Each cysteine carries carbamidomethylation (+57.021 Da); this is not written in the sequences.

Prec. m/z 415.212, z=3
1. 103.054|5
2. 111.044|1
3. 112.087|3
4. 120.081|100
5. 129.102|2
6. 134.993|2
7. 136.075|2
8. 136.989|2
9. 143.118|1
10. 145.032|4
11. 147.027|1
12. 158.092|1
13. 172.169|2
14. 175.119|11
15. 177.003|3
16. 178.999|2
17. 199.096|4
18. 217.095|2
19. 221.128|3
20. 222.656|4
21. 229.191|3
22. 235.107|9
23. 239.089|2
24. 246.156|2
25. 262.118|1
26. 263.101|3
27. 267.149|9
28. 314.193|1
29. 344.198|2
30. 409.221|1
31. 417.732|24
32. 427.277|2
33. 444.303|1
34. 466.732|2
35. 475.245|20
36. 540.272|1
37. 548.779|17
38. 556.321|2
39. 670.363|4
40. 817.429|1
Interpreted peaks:
mz,ion
175.12,y(1)+
444.30,y(3)+
222.66,y(3)++
344.20,y(5)++
417.73,y(6)++
475.25,y(7)++
548.78,y(8)++
158.09,y(1)-NH3+
314.19,y(2)-NH3+
427.28,y(3)-NH3+
556.32,y(4)-NH3+
670.36,y(5)-NH3+
817.43,y(6)-NH3+
409.22,y(6)-NH3++
466.73,y(7)-NH3++
540.27,y(8)-NH3++
267.15,a(2)+
235.11,int(FD-CO)
262.12,int(FN)
263.10,int(FD)
112.09,R-NH3 immonium
120.08,F immonium
Assignment: FFDFNEIRR
Confidence: very strong
Alternative assignments: none in contention
Molecular formula: C58H82N16O15 | Calculated mass: 1242.6146 Da | Explained intensity: 84% | Cleavages seen: 6 of 8 | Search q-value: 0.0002 | Neutral mass: 1242.614 Da | Order not shown by the fragments: N5-E6, I7-R8

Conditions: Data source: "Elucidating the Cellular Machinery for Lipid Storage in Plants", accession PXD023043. The sample comes from Nicotiana benthamiana. Sample details: material: leaf GFP affinity capture eluate; extract: GFP-Trap pull-down, in-gel trypsin digest. The protein sample was treated with trypsin for digestion. The instrument in this experiment was Q Exactive.